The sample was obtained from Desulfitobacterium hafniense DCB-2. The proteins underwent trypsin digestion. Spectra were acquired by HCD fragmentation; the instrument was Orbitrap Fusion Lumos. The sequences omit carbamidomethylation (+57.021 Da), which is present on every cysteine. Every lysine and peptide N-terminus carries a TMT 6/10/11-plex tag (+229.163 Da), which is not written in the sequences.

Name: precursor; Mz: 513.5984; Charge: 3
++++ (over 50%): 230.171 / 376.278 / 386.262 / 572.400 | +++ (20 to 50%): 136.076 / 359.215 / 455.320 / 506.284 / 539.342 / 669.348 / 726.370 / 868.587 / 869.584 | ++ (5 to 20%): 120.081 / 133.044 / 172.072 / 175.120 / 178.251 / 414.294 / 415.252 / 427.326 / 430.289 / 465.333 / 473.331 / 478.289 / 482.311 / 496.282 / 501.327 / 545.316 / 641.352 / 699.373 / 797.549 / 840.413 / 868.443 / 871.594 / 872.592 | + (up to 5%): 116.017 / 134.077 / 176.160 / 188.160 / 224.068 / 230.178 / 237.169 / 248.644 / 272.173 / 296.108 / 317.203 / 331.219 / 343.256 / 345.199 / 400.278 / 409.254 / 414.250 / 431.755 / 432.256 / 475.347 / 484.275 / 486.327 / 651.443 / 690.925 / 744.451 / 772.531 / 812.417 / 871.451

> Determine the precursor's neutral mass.
From (m/z − 1.00728) × 3 we get 1537.773 Da.

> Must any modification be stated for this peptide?
No.

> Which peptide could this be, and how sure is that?
EFYGNCYK
Est. probability: 0.99

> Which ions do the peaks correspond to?
immonium F 120.081, immonium C(cam) 133.044, immonium Y 136.076, tag ion 230.171, a1 331.219, b1 359.215, y1 376.278, a2 478.289, b2 506.284, y2 539.342, a3 641.352, b3 669.348, y3 699.373, b4 726.370, a5 812.417, b5 840.413

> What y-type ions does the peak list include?
y1, y2 and y3.